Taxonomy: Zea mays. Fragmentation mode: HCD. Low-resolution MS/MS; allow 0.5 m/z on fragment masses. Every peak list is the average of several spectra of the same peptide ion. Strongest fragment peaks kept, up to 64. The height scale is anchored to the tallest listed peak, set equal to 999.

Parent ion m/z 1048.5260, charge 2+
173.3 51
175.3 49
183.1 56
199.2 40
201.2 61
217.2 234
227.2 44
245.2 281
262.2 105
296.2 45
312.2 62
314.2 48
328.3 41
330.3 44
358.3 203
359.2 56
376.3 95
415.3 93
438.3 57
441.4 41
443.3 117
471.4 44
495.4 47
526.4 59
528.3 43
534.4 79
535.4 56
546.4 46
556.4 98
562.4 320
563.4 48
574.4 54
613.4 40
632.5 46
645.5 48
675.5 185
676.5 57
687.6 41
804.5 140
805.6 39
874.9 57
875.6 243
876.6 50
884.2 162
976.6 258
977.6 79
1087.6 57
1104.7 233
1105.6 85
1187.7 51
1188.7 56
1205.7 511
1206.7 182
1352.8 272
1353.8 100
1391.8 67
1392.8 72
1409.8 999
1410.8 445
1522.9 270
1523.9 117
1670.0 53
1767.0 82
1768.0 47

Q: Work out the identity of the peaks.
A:
mz,ion
175.3,y1+ +R
262.2,y2+ +S
376.3,y3+ +N
562.4,y4+ +W
675.5,y5+ +I
804.5,y6+ +E
875.6,y7+ +A
976.6,y8+ +T
1104.7,y9+ +Q
1205.7,y10+ +T
1352.8,y11+ +F
1409.8,y12+ +G
1522.9,y13+ +L
1670.0,y14+ +F
1767.0,y15+ +P
884.2,y15++
201.2,b2+ +LS
330.3,b3+ +E
574.4,b5+ +PF
687.6,b6+ +L
245.2,y2-NH3+
358.3,y3-H2O+
1087.6,y9-NH3+
1187.7,y10-H2O+
1188.7,y10-NH3+
1391.8,y12-H2O+
1392.8,y12-NH3+
183.1,b2-H2O+
312.2,b3-H2O+
556.4,b5-H2O+
173.3,a2+
546.4,a5+
563.4,y4+ isotope
676.5,y5+ isotope
805.6,y6+ isotope
876.6,y7+ isotope
977.6,y8+ isotope
1105.6,y9+ isotope
1206.7,y10+ isotope
1353.8,y11+ isotope
1410.8,y12+ isotope
1523.9,y13+ isotope
1768.0,y15+ isotope

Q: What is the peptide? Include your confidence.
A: LSEPFLGFTQTAEIWNSR [firm]

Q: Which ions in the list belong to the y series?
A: y1, y2, y3, y4, y5, y6, y7, y8, y9, y10, y11, y12, y13, y14 and y15.

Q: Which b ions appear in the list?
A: b2, b3, b5 and b6.

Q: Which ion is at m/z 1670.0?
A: m/z 1670.0 is labelled y14+, which refers to the last 14 residues (FLGFTQTAEIWNSR), charge 1+.